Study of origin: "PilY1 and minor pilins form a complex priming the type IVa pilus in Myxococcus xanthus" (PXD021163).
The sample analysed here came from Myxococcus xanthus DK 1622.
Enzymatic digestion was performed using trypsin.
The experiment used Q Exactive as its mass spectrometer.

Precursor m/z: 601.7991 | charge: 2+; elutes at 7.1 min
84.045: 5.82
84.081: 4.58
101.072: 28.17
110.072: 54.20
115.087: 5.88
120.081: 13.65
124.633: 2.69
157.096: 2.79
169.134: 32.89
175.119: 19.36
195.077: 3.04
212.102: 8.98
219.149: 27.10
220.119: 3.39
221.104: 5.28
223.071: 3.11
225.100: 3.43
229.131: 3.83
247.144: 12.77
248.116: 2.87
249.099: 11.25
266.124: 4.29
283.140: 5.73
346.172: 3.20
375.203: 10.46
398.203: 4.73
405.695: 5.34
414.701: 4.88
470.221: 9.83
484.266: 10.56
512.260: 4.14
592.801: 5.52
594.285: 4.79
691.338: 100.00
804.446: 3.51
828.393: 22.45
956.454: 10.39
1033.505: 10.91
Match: FVQHPSSSSAR (firm, 99%)
Elemental formula: C51H79N17O17
Calculated monoisotopic mass: 1201.5840 Da
Explained intensity: 75%
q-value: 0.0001
Protein match: Non-ribosomal peptide synthetase/polyketide synthase (MXAN_3779, Q1D5W2)
Residues: 8633-8643
Neutral mass: 1201.584 Da
Residues the ladder does not order: F1-V2, S6-A10
Fragment matches: {"691.338": "y7", "110.072": "imm(H)", "101.072": "imm(Q)", "219.149": "a2", "828.393": "y8", "175.119": "y1", "120.081": "imm(F)", "247.144": "b2", "484.266": "a4", "375.203": "b3", "956.454": "y9", "470.221": "b9-H2O²⁺", "84.045": "imm(Q-NH3)", "405.695": "y8-H2O²⁺", "414.701": "y8²⁺", "594.285": "y6", "266.124": "internal-QH", "512.260": "b4", "229.131": "b2-H2O", "346.172": "y7²⁺"}